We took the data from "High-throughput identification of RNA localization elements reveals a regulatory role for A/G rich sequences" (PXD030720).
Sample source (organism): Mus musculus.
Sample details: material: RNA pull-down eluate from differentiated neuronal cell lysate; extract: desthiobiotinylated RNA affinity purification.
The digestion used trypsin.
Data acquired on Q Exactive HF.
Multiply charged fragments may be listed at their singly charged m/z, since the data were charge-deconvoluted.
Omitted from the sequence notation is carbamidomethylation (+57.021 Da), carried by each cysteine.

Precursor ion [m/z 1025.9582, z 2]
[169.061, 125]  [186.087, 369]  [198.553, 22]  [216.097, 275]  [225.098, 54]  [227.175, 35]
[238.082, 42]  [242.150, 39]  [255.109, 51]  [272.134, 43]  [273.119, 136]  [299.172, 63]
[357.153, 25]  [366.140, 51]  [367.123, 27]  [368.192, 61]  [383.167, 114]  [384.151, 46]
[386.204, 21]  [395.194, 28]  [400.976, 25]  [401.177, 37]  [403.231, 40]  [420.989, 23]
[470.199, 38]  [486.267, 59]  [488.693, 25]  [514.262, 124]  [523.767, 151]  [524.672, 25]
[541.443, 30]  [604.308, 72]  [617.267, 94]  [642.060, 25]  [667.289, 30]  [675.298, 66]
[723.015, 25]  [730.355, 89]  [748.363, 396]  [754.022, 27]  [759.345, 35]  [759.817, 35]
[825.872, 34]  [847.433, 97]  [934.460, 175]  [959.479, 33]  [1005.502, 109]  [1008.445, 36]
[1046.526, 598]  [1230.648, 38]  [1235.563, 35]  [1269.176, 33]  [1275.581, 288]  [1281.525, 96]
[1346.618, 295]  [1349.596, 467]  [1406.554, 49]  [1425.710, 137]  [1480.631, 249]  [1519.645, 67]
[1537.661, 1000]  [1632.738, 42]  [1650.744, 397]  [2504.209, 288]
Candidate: GQSQLGMNDDASVGSHSTFL
Estimated probability: 99%
Modified residues: none
Molecular formula: C84H131N25O33S
Monoisotopic mass: 2049.9062 Da
Intensity explained: 63%
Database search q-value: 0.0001
Residues whose order the peaks leave open: G1-Q2, G14-S15, H16-L20
Peak assignments:
| m/z | ion |
|---|---|
| 1537.661 | y15 |
| 1349.596 | y13 |
| 1650.744 | y16 |
| 748.363 | y7 |
| 186.087 | b2 |
| 216.097 | QS internal |
| 1480.631 | y14 |
| 934.460 | y9 |
| 273.119 | b3 |
| 169.061 | b2-NH3 |
| 514.262 | b5 |
| 383.167 | b4-H2O |
| 1005.502 | y10 |
| 847.433 | y8 |
| 730.355 | y7-H2O |
| 604.308 | y5 |
| 1519.645 | y15-H2O |
| 675.298 | y13^2 |
| 299.172 | QLG internal |
| 486.267 | a5 |
| 225.098 | SH internal |
| 255.109 | b3-H2O |
| 384.151 | b4-NH3 |
| 1632.738 | y16-H2O |
| 242.150 | QL internal |
| 401.177 | b4 |
| 1235.563 | y12 |
| 825.872 | y16^2 |
| 386.204 | SQLG internal |